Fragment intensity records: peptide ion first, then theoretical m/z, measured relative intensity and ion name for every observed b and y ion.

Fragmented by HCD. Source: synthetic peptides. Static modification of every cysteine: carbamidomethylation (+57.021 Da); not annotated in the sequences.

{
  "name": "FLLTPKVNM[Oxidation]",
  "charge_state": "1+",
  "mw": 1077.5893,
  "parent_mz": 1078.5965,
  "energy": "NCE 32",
  "peaks": [[166.053, 50, "y1"], [261.160, 200, "b2"], [280.096, 100, "y2"], [374.244, 80, "b3"], [379.165, 90, "y3"], [475.292, 110, "b4"], [507.260, 50, "y4"], [604.312, 999, "y5"], [700.439, 40, "b6"], [705.360, 140, "y6"], [799.508, 300, "b7"], [818.444, 40, "y7"], [913.551, 110, "b8"]]
}

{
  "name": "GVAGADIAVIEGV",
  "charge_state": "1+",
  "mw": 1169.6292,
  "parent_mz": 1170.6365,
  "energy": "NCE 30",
  "peaks": [[228.134, 170, "b3"], [356.193, 330, "b5"], [471.220, 410, "b6"], [584.304, 519, "b7"], [655.341, 999, "b8"], [754.409, 739, "b9"]]
}

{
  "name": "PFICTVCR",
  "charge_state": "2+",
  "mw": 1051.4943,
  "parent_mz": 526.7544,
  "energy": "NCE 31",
  "peaks": [[175.119, 50, "y1"], [245.128, 599, "b2"], [335.150, 40, "y2"], [348.152, 30, "y5^2"], [358.213, 80, "b3"], [404.694, 20, "y6^2"], [434.218, 60, "y3"], [478.228, 10, "y7^2"], [518.243, 30, "b4"], [535.266, 210, "y4"], [695.296, 819, "y5"], [808.380, 999, "y6"], [955.449, 559, "y7"]]
}

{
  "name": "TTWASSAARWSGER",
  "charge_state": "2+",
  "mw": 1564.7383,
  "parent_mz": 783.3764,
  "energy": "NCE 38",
  "peaks": [[175.119, 999, "y1"], [203.103, 264, "b2"], [361.183, 88, "y3"], [389.182, 118, "b3"], [448.215, 118, "y4"], [460.219, 88, "b4"], [510.254, 118, "y9^2"], [553.771, 59, "y10^2"], [589.289, 88, "y11^2"], [634.294, 235, "y5"], [682.329, 176, "y12^2"], [732.853, 176, "y13^2"], [932.470, 59, "y8"], [1019.502, 59, "y9"], [1106.534, 59, "y10"], [1118.538, 118, "b10"], [1177.571, 88, "y11"], [1363.650, 206, "y12"], [1391.634, 118, "b13"]]
}

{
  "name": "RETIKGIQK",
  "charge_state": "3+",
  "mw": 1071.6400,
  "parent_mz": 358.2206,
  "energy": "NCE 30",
  "peaks": [[147.113, 260, "y1"], [275.171, 180, "y2"], [286.151, 170, "b2"], [287.190, 80, "y5^2"], [387.199, 999, "b3"], [388.255, 60, "y3"], [399.745, 90, "b7^2"], [445.277, 699, "y4"], [463.775, 90, "b8^2"], [500.283, 649, "b4"], [573.372, 300, "y5"], [628.378, 220, "b5"], [685.399, 210, "b6"], [798.483, 60, "b7"]]
}

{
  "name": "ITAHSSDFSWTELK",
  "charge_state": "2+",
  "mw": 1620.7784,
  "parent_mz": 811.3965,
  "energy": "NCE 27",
  "peaks": [[147.113, 160, "y1"], [215.139, 80, "b2"], [260.197, 280, "y2"], [389.239, 90, "y3"], [423.235, 260, "b4"], [490.287, 150, "y4"], [510.267, 190, "b5"], [597.299, 20, "b6"], [617.280, 40, "b11^2"], [668.812, 999, "y11^2"], [676.366, 40, "y5"], [704.331, 559, "y12^2"], [712.326, 130, "b7"], [754.854, 390, "y13^2"], [763.398, 120, "y6"], [859.394, 80, "b8"], [910.467, 210, "y7"], [946.427, 70, "b9"], [1025.494, 120, "y8"], [1112.526, 430, "y9"], [1132.506, 30, "b10"], [1199.558, 889, "y10"], [1233.553, 70, "b11"], [1336.617, 140, "y11"], [1362.596, 260, "b12"], [1407.654, 140, "y12"], [1475.680, 110, "b13"]]
}

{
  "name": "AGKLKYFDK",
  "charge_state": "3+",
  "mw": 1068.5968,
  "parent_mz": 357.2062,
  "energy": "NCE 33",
  "peaks": [[129.066, 100, "b2"], [147.113, 999, "y1"], [257.161, 60, "b3"], [262.140, 799, "y2"], [370.245, 210, "b4"], [407.229, 70, "y6^2"], [409.208, 659, "y3"], [471.276, 90, "y7^2"], [499.787, 110, "y8^2"], [572.271, 629, "y4"], [700.366, 320, "y5"], [813.451, 420, "y6"]]
}

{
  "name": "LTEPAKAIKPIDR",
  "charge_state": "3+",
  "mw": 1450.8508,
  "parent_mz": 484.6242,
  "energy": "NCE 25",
  "peaks": [[175.119, 70, "y1"], [215.139, 220, "b2"], [250.645, 150, "y4^2"], [314.692, 20, "y5^2"], [344.182, 20, "b3"], [406.753, 20, "y7^2"], [470.801, 30, "y8^2"], [476.795, 20, "b9^2"], [500.283, 300, "y4"], [506.319, 30, "y9^2"], [554.846, 999, "y10^2"], [619.367, 789, "y11^2"], [628.378, 50, "y5"], [639.377, 20, "b12^2"], [669.891, 789, "y12^2"], [711.404, 30, "b7"], [741.462, 30, "y6"], [812.499, 50, "y7"], [824.488, 60, "b8"], [952.583, 20, "b9"]]
}

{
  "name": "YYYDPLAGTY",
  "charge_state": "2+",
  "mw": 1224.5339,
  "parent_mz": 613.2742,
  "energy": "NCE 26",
  "peaks": [[182.081, 999, "y1"], [283.129, 340, "y2"], [327.134, 390, "b2"], [340.150, 110, "y3"], [490.197, 60, "b3"], [605.224, 130, "b4"], [621.324, 250, "y6"], [702.277, 60, "b5"], [815.361, 220, "b6"], [886.398, 370, "b7"], [943.420, 290, "b8"], [1044.467, 230, "b9"]]
}

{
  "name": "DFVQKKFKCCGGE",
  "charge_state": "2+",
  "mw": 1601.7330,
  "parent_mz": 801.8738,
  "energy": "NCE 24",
  "peaks": [[263.103, 400, "b2"], [362.171, 400, "b3"], [582.165, 400, "y5"], [621.292, 200, "y10^2"], [670.826, 400, "y11^2"], [671.326, 599, "b10^2"], [710.260, 200, "y6"], [728.347, 400, "b12^2"], [744.360, 999, "y12^2"], [746.420, 200, "b6"], [857.328, 400, "y7"], [893.488, 200, "b7"], [985.423, 599, "y8"]]
}

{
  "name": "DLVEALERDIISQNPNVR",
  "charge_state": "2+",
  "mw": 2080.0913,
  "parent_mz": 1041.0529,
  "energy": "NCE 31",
  "peaks": [[175.119, 350, "y1"], [229.118, 110, "b2"], [328.187, 30, "b3"], [485.283, 230, "y4"], [528.266, 50, "b5"], [599.326, 100, "y5"], [656.360, 440, "y11^2"], [727.385, 30, "y6"], [812.942, 599, "y14^2"], [814.417, 150, "y7"], [926.494, 90, "b8"], [927.501, 140, "y8"], [983.539, 999, "y17^2"], [1154.605, 50, "b10"], [1155.612, 160, "y10"], [1267.689, 100, "b11"], [1596.823, 40, "b14"]]
}

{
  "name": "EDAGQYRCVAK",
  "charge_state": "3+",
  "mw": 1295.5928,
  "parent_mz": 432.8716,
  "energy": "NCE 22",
  "peaks": [[147.113, 30, "y1"], [218.150, 30, "y2"], [245.077, 20, "b2"], [317.179, 80, "y5^2"], [398.710, 380, "y6^2"], [462.740, 180, "y7^2"], [477.249, 20, "y4"], [491.250, 999, "y8^2"], [526.769, 619, "y9^2"], [584.282, 110, "y10^2"]]
}